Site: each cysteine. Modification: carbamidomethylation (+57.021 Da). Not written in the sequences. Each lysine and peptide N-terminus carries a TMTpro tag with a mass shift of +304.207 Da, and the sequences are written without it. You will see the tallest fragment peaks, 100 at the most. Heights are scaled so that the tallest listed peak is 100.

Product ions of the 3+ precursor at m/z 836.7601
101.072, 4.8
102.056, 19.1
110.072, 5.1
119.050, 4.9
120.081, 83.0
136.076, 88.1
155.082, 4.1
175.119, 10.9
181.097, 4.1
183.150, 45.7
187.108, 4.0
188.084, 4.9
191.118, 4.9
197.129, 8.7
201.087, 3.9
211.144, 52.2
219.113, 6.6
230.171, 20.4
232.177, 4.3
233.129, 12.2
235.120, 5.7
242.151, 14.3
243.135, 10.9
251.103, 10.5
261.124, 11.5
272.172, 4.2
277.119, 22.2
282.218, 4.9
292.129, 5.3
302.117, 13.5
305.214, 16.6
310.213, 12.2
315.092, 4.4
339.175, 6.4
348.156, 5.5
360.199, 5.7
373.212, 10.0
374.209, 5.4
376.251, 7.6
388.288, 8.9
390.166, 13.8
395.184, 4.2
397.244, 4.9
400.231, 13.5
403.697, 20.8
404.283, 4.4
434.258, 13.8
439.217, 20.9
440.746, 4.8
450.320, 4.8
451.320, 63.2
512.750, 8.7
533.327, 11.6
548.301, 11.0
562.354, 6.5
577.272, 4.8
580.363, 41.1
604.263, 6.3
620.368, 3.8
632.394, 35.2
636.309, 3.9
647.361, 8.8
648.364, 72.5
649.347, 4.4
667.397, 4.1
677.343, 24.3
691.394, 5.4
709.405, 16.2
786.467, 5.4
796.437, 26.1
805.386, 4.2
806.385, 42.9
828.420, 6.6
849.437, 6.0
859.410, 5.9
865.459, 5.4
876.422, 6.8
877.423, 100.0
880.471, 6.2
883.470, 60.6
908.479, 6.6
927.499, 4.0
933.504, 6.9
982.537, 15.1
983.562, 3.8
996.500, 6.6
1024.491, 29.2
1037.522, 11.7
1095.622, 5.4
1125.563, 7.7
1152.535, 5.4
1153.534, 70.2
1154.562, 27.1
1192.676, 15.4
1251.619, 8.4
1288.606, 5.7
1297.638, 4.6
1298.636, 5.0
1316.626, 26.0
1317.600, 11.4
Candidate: ENEEAFEYPLVSSEEK
Est. probability: 0.99
Molecular formula: C99[13C]14H172N20[15N]4O39; Precursor mass error: +0.8 ppm; Intensity explained: 63%; Neutral mass: 2507.258 Da; Residues the ladder does not order: none
Peak annotations:
b5 877.423
imm Y 136.076
imm F 120.081
b7 1153.534
y1 451.320
y5 883.470
int PL 211.144
int PL-28 183.150
b4 806.385
y2 580.363
b6 1024.491
y4 796.437
b3 677.343
int FE 277.119
imm E 102.056
whole tag 305.214
y3 709.405
y8 1192.676
y6 982.537
b1 434.258
int EYP 390.166
int YP-28 233.129
int PLV 310.213
int YP 261.124
b2 548.301
a6 996.500
int AF 219.113
y2-18 562.354
b5-18 859.410
int EAF 348.156
int YPL 374.209
y7 1095.622
y3-18 691.394
y5-18 865.459
int AF-28 191.118
int PLVS 397.244
a3 649.347
int VS 187.108
int EA 201.087
Probable co-eluting peptide: EVVPGM[Oxidation]IVTGM[Oxidation]EVAEIDGAPR/3 at m/z 836.10, with y1 175.119, y2 272.172, y4 400.231, b2 533.327, b3 632.394, b5 786.467, y8 828.420, b6 933.504

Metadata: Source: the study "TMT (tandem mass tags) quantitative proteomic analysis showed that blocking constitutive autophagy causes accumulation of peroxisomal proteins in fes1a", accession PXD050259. The sample was taken from Arabidopsis thaliana. Sample conditions: material: seedlings; medium: MS solid medium. Enzyme used for proteolysis: trypsin. Fragment spectra were generated by HCD and measured on Q Exactive HF.